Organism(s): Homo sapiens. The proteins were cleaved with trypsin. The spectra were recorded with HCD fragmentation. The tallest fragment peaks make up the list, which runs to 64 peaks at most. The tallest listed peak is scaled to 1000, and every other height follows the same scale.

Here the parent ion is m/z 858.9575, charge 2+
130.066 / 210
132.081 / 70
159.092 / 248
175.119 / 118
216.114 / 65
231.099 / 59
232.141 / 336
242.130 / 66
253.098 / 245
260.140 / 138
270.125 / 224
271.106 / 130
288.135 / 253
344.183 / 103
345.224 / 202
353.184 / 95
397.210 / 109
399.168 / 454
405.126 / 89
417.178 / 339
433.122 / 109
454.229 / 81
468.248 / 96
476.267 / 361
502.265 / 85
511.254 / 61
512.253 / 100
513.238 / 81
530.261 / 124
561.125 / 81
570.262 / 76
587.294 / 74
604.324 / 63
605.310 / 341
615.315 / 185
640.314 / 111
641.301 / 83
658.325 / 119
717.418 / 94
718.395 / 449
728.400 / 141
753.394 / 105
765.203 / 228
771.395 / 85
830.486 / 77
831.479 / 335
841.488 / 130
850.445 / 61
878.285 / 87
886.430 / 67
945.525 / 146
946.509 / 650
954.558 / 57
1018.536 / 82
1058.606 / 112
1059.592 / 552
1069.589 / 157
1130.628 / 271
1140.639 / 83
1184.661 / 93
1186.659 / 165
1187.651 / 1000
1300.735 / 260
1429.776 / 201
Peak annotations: 175.12 (y1 +R), 232.14 (y2 +G), 345.22 (y3 +L), 476.27 (y4 +M), 605.31 (y5 +Q[Deamidated]), 718.40 (y6 +L), 831.48 (y7 +I), 946.51 (y8 +D), 1059.59 (y9 +L), 1130.63 (y10 +A), 1187.65 (y11 +G), 1300.74 (y12 +L), 1429.78 (y13 +E), 288.14 (b2 +WT), 417.18 (b3 +E), 530.26 (b4 +L), 658.33 (b6 +GA), 886.43 (b8 +LD), 270.13 (b2-H2O), 399.17 (b3-H2O), 512.25 (b4-H2O), 640.31 (b6-H2O), 753.39 (b7-H2O), 260.14 (a2), 502.27 (a4), 850.45 (prec-NH3++), 231.10 (internal TE), 344.18 (internal TEL), 159.09 (W immonium)
Peptide: WTELGALDILQ[Deamidated]MLGR
Probability correct: 99%
PTMs: deamidation on Q11; Theoretical neutral mass: 1715.8916 Da; Precursor mass error: +5.1 ppm; Bonds covered: 13 of 14; Protein: U5 small nuclear ribonucleoprotein 200 kDa helicase (SNRNP200, O75643); Location: 841-855; Protein's organism: Homo sapiens; Observed mass: 1715.900 Da; Order taken from the database: W1-T2